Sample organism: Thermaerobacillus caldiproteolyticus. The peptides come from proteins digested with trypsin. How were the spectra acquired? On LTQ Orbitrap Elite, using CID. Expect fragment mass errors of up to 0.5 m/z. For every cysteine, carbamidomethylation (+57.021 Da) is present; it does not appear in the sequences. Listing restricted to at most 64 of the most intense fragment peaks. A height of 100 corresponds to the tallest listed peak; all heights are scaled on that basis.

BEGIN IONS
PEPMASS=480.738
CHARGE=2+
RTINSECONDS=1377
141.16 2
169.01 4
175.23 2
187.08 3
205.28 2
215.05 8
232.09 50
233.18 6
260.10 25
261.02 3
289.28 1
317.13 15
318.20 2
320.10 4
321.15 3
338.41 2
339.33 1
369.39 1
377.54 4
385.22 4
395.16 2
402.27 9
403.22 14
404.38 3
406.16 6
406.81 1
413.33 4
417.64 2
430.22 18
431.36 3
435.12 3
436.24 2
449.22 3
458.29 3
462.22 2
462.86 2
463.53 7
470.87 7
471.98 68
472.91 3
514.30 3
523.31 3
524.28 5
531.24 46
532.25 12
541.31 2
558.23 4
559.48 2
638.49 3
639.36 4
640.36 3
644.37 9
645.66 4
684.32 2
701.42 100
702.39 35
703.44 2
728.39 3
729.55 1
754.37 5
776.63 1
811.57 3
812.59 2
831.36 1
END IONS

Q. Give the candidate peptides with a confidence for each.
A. CVGIQNNR
ID confidence: 99%

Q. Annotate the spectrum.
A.
- 232.09: a2+
- 260.10: b2+
- 317.13: b3+
- 385.22: y3-H2O+
- 402.27: a4+
- 403.22: y3+
- 404.38: y3+ iso1
- 430.22: b4+
- 431.36: b4+ iso1
- 471.98: prec-H2O++
- 514.30: y4-NH3+
- 531.24: y4+
- 532.25: y4+ iso1
- 558.23: b5+
- 644.37: y5+
- 684.32: y6-NH3+
- 701.42: y6+
- 702.39: y6+ iso1

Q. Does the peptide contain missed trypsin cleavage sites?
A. No.

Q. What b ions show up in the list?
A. b2, b3, b4 and b5.

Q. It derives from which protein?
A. ATP-dependent 6-phosphofructokinase (pfkA, A0A7W0BXP1), residues 283 to 290.